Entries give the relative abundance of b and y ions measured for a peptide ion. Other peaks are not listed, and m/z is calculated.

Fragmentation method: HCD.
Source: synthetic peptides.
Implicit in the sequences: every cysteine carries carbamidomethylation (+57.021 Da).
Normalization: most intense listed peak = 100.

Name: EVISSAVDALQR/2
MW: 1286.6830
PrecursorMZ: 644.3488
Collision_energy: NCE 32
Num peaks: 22
175.119 10 y(1)
229.118 80 b(2)
303.178 8 y(2)
342.202 11 b(3)
351.201 2 y(6)^2+
386.719 1 y(7)^2+
416.262 9 y(3)
429.234 4 b(4)
430.235 1 y(8)^2+
473.751 1 y(9)^2+
487.299 40 y(4)
516.266 1 b(5)
530.293 1 y(10)^2+
587.304 1 b(6)
602.326 43 y(5)
686.372 1 b(7)
701.394 40 y(6)
772.431 35 y(7)
859.463 49 y(8)
946.495 100 y(9)
1059.579 36 y(10)
1158.648 1 y(11)

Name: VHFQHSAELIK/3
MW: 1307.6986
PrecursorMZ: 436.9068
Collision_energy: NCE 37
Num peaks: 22
147.113 88 y(1)
237.135 100 b(2)
260.197 31 y(2)
325.164 13 b(5)^2+
368.680 24 b(6)^2+
373.281 12 y(3)
384.203 31 b(3)
399.229 8 y(7)^2+
404.198 15 b(7)^2+
468.720 23 b(8)^2+
502.324 7 y(4)
512.262 15 b(4)
525.262 4 b(9)^2+
536.793 2 y(9)^2+
573.361 15 y(5)
605.322 4 y(10)^2+
649.320 12 b(5)
660.393 22 y(6)
736.353 3 b(6)
797.452 12 y(7)
807.390 6 b(7)
936.432 16 b(8)

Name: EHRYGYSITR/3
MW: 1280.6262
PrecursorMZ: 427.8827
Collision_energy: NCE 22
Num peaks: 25
175.119 7 y(1)
195.129 4 y(3)^2+
212.109 1 b(3)^2+
238.645 15 y(4)^2+
267.109 7 b(2)
276.167 35 y(2)
293.640 2 b(4)^2+
320.177 6 y(5)^2+
322.151 4 b(5)^2+
389.251 38 y(3)
403.683 13 b(6)^2+
423.210 2 b(3)
430.219 3 y(7)^2+
447.199 10 b(7)^2+
476.283 100 y(4)
503.741 2 b(8)^2+
508.270 58 y(8)^2+
554.265 1 b(9)^2+
576.799 13 y(9)^2+
639.346 12 y(5)
643.295 3 b(5)
696.367 9 y(6)
806.358 2 b(6)
859.431 4 y(7)
893.390 1 b(7)

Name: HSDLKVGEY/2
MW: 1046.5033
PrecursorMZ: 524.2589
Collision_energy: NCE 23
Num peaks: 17
182.081 21 y(1)
225.098 58 b(2)
311.124 5 y(2)
340.125 27 b(3)
368.145 12 y(3)
369.201 2 b(7)^2+
433.722 100 b(8)^2+
453.209 18 b(4)
467.214 14 y(4)
581.304 24 b(5)
595.309 9 y(5)
680.373 23 b(6)
708.393 35 y(6)
737.394 10 b(7)
823.420 55 y(7)
866.437 7 b(8)
910.452 98 y(8)

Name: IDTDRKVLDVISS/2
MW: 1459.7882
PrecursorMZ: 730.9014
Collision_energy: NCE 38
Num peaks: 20
106.050 11 y(1)
193.082 44 y(2)
229.118 60 b(2)
306.166 4 y(3)
330.166 2 b(3)
365.198 3 b(6)^2+
414.732 24 b(7)^2+
445.193 5 b(4)
471.274 24 b(8)^2+
528.788 59 b(9)^2+
578.322 14 b(10)^2+
601.294 17 b(5)
634.864 1 b(11)^2+
729.389 21 b(6)
828.457 61 b(7)
941.541 23 b(8)
1056.568 100 b(9)
1155.637 28 b(10)
1268.721 3 b(11)
1347.711 2 y(12)

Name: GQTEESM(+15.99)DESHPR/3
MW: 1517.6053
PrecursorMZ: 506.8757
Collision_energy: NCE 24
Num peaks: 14
186.087 26 b(2)
272.172 8 y(2)
287.135 5 b(3)
409.231 2 y(3)
416.178 1 b(4)
444.187 2 y(7)^2+
487.703 10 y(8)^2+
496.263 2 y(4)
552.225 17 y(9)^2+
616.746 21 y(10)^2+
667.270 100 y(11)^2+
740.332 1 y(6)
974.400 2 y(8)
1103.442 1 y(9)

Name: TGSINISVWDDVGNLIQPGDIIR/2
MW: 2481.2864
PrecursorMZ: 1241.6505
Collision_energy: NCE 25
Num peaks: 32
175.119 7 y(1)
246.108 1 b(3)
288.203 4 y(2)
359.193 1 b(4)
401.287 5 y(3)
473.235 6 b(5)
516.314 2 y(4)
573.336 2 y(5)
586.320 14 b(6)
670.388 100 y(6)
673.352 3 b(7)
772.420 8 b(8)
798.447 43 y(7)
911.531 11 y(8)
958.499 4 b(9)
1005.536 1 y(18)^2+
1024.615 7 y(9)
1073.526 2 b(10)
1138.658 4 y(10)
1188.553 4 b(11)
1195.679 18 y(11)
1287.622 5 b(12)
1294.748 5 y(12)
1409.775 6 y(13)
1458.686 2 b(14)
1524.802 8 y(14)
1571.770 4 b(15)
1684.854 6 b(16)
1710.881 16 y(15)
1809.949 2 y(16)
1812.913 6 b(17)
1896.981 8 y(17)

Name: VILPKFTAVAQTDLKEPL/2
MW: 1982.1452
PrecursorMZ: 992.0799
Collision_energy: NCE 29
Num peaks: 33
132.102 12 y(1)
213.160 79 b(2)
229.155 71 y(2)
326.244 14 b(3)
358.197 8 y(3)
486.292 13 y(4)
599.376 9 y(5)
692.895 10 b(13)^2+
698.460 9 b(6)
714.403 4 y(6)
749.437 4 b(14)^2+
799.508 6 b(7)
815.451 4 y(7)
829.462 42 y(15)^2+
870.545 7 b(8)
878.006 100 b(16)^2+
886.004 12 y(16)^2+
926.533 8 b(17)^2+
969.613 15 b(9)
1014.547 12 y(9)
1040.650 9 b(10)
1113.615 6 y(10)
1168.709 6 b(11)
1184.652 4 y(11)
1269.757 4 b(12)
1285.700 13 y(12)
1384.783 15 b(13)
1432.768 9 y(13)
1497.868 12 b(14)
1560.863 5 y(14)
1625.963 6 b(15)
1657.916 17 y(15)
1755.005 7 b(16)

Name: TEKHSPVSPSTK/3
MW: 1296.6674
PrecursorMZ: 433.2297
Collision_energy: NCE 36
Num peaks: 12
147.113 58 y(1)
216.626 16 y(4)^2+
231.098 22 b(2)
248.160 52 y(2)
335.193 15 y(3)
358.203 14 y(7)^2+
359.193 11 b(3)
432.245 100 y(4)
519.277 77 y(5)
583.283 19 b(5)
618.346 40 y(6)
715.398 18 y(7)

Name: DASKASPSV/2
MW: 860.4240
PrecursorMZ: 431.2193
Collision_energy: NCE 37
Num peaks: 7
118.086 100 y(1)
187.071 60 b(2)
205.118 51 y(2)
302.171 63 y(3)
473.235 29 b(5)
560.267 68 b(6)
675.367 27 y(7)

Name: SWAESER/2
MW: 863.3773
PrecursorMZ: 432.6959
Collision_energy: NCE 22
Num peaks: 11
175.119 1 y(1)
274.119 42 b(2)
296.140 1 y(5)^2+
304.162 1 y(2)
345.156 4 b(3)
389.180 4 y(6)^2+
391.194 7 y(3)
474.198 1 b(4)
520.236 16 y(4)
591.273 100 y(5)
777.353 1 y(6)